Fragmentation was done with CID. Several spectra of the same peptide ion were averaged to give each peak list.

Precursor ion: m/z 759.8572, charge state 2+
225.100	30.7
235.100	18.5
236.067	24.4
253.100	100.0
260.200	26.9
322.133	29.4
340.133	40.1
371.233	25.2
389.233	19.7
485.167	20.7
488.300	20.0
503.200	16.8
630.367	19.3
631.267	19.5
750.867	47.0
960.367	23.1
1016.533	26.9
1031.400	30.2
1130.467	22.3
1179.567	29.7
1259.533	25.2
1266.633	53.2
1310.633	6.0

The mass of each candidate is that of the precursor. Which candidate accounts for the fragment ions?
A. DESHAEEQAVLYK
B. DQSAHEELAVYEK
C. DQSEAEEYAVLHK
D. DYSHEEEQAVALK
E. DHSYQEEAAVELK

Result: E, DHSYQEEAAVELK.

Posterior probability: 0.99
Peak labels:
225.100 a2
253.100 b2
260.200 y2
340.133 b3
371.233 y3-H2O
389.233 y3
485.167 b4-H2O
488.300 y4
503.200 b4
630.367 y6
631.267 b5
750.867 precursor-H2O++
960.367 b8
1016.533 y9
1031.400 b9
1130.467 b10
1179.567 y10
1259.533 b11
1266.633 y11